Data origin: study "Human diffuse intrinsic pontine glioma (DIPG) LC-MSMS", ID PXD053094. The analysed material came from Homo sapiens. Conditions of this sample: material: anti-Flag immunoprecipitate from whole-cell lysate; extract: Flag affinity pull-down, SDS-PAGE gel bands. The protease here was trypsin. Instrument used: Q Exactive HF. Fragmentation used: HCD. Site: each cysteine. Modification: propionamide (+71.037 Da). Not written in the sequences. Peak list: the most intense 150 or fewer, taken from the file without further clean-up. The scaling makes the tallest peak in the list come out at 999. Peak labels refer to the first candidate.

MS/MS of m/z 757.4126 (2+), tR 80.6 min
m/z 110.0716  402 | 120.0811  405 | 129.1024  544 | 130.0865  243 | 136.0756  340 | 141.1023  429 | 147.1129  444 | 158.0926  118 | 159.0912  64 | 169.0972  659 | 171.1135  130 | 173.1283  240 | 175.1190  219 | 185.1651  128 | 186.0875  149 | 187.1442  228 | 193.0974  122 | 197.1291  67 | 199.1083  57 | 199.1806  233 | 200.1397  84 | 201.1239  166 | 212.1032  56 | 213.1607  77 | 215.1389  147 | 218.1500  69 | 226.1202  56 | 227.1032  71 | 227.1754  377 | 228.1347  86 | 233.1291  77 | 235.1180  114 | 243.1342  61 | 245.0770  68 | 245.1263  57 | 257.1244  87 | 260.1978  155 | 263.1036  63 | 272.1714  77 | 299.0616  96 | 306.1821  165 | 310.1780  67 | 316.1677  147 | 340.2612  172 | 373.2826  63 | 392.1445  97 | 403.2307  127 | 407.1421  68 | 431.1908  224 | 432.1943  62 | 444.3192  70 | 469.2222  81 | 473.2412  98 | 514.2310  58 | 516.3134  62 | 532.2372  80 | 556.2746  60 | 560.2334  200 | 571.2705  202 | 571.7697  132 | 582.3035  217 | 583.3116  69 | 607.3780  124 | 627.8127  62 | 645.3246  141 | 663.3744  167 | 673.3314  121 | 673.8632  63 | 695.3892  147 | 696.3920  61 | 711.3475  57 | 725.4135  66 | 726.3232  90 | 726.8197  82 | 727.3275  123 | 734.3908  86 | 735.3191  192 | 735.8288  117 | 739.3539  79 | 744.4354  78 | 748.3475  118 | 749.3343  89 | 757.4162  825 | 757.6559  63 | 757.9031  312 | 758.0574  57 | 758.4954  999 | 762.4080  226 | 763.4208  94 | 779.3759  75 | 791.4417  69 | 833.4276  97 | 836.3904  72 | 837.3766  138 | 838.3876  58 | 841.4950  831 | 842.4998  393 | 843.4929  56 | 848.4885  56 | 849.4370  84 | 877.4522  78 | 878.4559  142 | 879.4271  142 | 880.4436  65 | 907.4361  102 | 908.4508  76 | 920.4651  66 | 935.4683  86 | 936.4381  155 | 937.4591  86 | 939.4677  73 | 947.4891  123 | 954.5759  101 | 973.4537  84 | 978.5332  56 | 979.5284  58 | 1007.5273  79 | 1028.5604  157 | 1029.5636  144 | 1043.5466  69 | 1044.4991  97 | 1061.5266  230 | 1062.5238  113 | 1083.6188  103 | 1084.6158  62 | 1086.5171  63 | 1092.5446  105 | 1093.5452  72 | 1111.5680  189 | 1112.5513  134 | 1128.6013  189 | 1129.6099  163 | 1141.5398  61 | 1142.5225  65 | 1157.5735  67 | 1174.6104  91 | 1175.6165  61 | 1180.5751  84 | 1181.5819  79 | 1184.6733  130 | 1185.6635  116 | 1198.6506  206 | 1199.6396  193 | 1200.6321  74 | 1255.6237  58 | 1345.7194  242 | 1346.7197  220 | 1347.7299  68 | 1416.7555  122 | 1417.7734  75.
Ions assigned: 147.11 -> y1 +K; 260.20 -> y2 +L; 373.28 -> y3 +L; 444.32 -> y4 +A; 607.38 -> y5 +Y; 744.44 -> y6 +H; 841.50 -> y7 +P; 954.58 -> y8 +L; 1083.62 -> y9 +E; 1198.65 -> y10 +D; 1345.72 -> y11 +F; 1416.76 -> y12 +A; 169.10 -> b2 +PA; 316.17 -> b3 +F; 431.19 -> b4 +D; 560.23 -> b5 +E; 673.33 -> b6 +L; 907.44 -> b8 +PH; 1141.54 -> b10 +YA; 571.27 -> b10^2; 627.81 -> b11^2 +L; 129.10 -> y1-H2O; 130.09 -> y1-NH3; 141.10 -> a2; 532.24 -> a5; 645.32 -> a6; 392.14 -> int(FDE); 469.22 -> int(PHYA); 582.30 -> int(PHYAL); 695.39 -> int(PHYALL); 110.07 -> immonium H; 120.08 -> immonium F; 136.08 -> immonium Y; 432.19 -> b4 13C; 571.77 -> b10^2 13C; 583.31 -> int(PHYAL) 13C; 696.39 -> int(PHYALL) 13C; 842.50 -> y7 13C; 1084.62 -> y9 13C; 1346.72 -> y11 13C; 1347.73 -> y11 13C2
Top hit: PAFDELPHYALLK (99%)
Modified residues: none | Calculated monoisotopic mass: 1512.7977 Da | Precursor error: +8.6 ppm | Share of listed intensity explained: 39% | Backbone bonds with an ion: 12 of 12 | Neutral mass: 1512.811 Da | Order not fixed by the main ion series: none